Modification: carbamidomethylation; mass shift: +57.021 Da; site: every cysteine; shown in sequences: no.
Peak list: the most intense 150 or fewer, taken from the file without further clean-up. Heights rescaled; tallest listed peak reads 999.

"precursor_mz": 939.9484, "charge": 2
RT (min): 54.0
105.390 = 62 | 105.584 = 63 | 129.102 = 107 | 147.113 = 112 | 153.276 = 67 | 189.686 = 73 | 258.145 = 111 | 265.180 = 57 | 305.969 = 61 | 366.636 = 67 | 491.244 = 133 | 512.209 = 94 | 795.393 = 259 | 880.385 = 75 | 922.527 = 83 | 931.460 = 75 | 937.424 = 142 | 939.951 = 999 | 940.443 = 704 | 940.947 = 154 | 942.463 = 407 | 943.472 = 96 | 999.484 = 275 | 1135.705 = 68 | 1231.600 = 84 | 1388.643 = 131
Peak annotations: 129.10 y1-H2O, 147.11 y1, 258.15 y2-H2O, 491.24 y4, 512.21 b4, 795.39 b7, 937.42 y8, 942.46 b8, 943.47 b8 M+1, 999.48 b9, 1388.64 b12
Rank 1: [-17.0265]-QERDGLLFGPYESQEK (very likely, 90%)
Modified residues: cyclisation to pyroglutamate on the N-terminus
Theoretical neutral mass: 1877.8796 Da
Mass error: +1.4 ppm
Matched intensity: 41%
Bond coverage: 6 of 15
Taxon: Homo sapiens
Residues the ladder does not order: Q1-D4, G5-L7, P10-E12, S13-E15

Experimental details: Sample origin: Homo sapiens. Conditions of this sample: run type: fraction series; material: kidney cortex biopsy, pooled; fraction: gel slice 08. Proteins were cut into peptides with trypsin. Run on Q Exactive HF.